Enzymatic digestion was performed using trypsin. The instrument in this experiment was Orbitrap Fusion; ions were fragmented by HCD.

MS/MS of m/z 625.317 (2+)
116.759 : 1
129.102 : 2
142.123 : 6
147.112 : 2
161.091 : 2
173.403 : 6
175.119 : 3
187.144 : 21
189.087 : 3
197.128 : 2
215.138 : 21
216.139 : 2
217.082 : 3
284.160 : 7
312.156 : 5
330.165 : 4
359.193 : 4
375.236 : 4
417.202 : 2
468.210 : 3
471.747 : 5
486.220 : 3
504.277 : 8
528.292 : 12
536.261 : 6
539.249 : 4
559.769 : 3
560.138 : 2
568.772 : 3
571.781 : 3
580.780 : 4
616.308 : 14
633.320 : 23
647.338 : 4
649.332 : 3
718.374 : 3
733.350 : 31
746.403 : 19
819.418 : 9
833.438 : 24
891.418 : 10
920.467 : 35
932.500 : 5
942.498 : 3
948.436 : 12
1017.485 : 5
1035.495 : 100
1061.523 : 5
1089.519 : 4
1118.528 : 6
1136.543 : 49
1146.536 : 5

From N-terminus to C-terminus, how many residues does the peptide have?
11 residues.

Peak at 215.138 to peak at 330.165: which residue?
Spacing 115.027 -> aspartate (D), residue mass 115.027.

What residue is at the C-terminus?
Arginine, symbol R.

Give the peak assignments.
* 175.119 = y1
* 375.236 = y3
* 504.277 = y4
* 633.320 = y5
* 746.403 = y6
* 833.438 = y7
* 920.467 = y8
* 1035.495 = y9
* 1136.543 = y10
* 568.772 = y10 2+
* 215.138 = b2
* 330.165 = b3
* 417.202 = b4
* 1017.485 = y9-H2O
* 1118.528 = y10-H2O
* 559.769 = y10-H2O 2+
* 197.128 = b2-H2O
* 312.156 = b3-H2O
* 486.220 = b5-H2O
* 187.144 = a2
* 616.308 = precursor-H2O 2+
* 189.087 = int. TD-CO
* 217.082 = int. TD

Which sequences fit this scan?
ITDSSLEETVR, firm, 99%

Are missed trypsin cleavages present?
No site was missed.